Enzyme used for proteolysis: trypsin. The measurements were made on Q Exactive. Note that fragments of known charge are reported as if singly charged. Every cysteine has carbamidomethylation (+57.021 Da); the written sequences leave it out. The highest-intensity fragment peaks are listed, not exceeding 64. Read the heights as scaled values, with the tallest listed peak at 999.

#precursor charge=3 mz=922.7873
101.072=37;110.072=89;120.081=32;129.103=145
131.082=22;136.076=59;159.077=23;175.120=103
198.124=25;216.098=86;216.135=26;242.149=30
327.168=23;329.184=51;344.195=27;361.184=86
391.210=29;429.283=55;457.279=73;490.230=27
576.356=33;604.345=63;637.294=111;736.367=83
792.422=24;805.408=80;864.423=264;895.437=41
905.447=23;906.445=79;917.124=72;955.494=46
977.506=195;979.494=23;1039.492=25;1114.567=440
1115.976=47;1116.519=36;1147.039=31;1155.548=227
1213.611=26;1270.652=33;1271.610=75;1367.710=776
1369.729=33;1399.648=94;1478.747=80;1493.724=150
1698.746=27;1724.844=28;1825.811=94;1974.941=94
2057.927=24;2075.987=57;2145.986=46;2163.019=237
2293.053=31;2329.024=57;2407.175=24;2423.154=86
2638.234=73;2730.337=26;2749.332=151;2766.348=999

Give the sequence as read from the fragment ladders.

Precursor at m/z 922.7873 and 3+, hence neutral mass 2765.340 Da.

y ladder, read from the C-terminal end, beginning with water plus a proton (19.018):
y1 175.120: +156.102 = R
y? 361.184: +186.064 = possibly W, or A + D, or E + G (order not shown)
y? 490.230: +129.046 = E
y? 637.294: +147.064 = F
y? 736.367: +99.073 = V
y? 864.423: +128.056 = Q
y? 977.506: +113.083 = L/I
y? 1114.567: +137.061 = H
y? 1270.652: +156.085 = possibly R, or G + V (order not shown)
y? 1367.710: +97.058 = P
y? 1724.844: +357.134 = a gap that this step does not resolve
y? 1974.941: +250.097 = possibly S + Y (order not shown)
y? 2075.987: +101.046 = T
y? 2163.019: +87.032 = S
y? 2423.154: +260.135 = possibly F + L/I, or L/I + M(+15.99), or P + Y (order not shown)
y? 2638.234: +215.080 = possibly N + T, or Q + S (order not shown)
What remains between the final y ion and the whole peptide (MH+)? 128.11 = K

b ions read from the N-terminal end; the starting point is a proton (1.007):
b2 216.135: +215.128 = possibly K + S (order not shown)
b3 344.195: +128.060 = Q
b4 457.279: +113.084 = L/I
b5 604.345: +147.066 = F
b7 792.422: +188.077 = possibly G + M, or S + T (order not shown)
b8 955.494: +163.072 = Y
b? 1271.610: +316.116 = possibly C(+57.02) + R (order not shown)

Across the two ladders, b 216.135 to the complement of y 2638.234: 87.01 = S
Across the two ladders, b 955.494 to the complement of y 1724.844: 87.02 = S
Across the two ladders, b 1271.610 to the complement of y 1724.844: 229.10 = possibly Q + T (order not shown)
Across the two ladders, b 1271.610 to the complement of y 1367.710: 128.03 = Q

Reading, N- to C-terminus: KSQLFSTYS[229.10]QP[156.085]HLQVFE[186.064]R (unresolved stretches are given as masses). I and L are not distinguished.

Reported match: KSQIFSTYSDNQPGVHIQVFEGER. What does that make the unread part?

229.10 = DN (calculated 229.070)
156.085 = GV (calculated 156.090)
186.064 = GE (calculated 186.064)
Peptide mass: 2765.341 Da (calculated).

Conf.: firm, 99%
Assignments:
y(1)	175.12
y(3)	361.18
y(4)	490.23
y(5)	637.29
y(6)	736.37
y(7)	864.42
y(8)	977.51
y(9)	1114.57
y(11)	1270.65
y(12)	1367.71
y(14)++	805.41
y(15)	1724.84
y(16)++	906.45
y(17)	1974.94
y(18)	2075.99
y(19)	2163.02
y(20)++	1155.55
y(21)	2423.15
y(23)	2638.23
b(2)	216.14
b(3)	344.20
b(4)	457.28
b(5)	604.35
b(7)	792.42
b(8)	955.49
b(11)	1271.61
b(12)	1399.65
b(16)++	895.44
y(13)-NH3	1478.75
y(19)-NH3	2145.99
y(20)-NH3	2293.05
y(20)-NH3++	1147.04
b(2)-H2O	198.12
b(3)-NH3	327.17
a(4)	429.28
a(5)	576.36
parent-NH3+++	917.12
parent	2766.35
internal SQ	216.10
internal QI	242.15
internal SQI	329.18
internal PGVH	391.21
Imm-Q	101.07
Imm-H	110.07
Imm-F	120.08
Imm-Y	136.08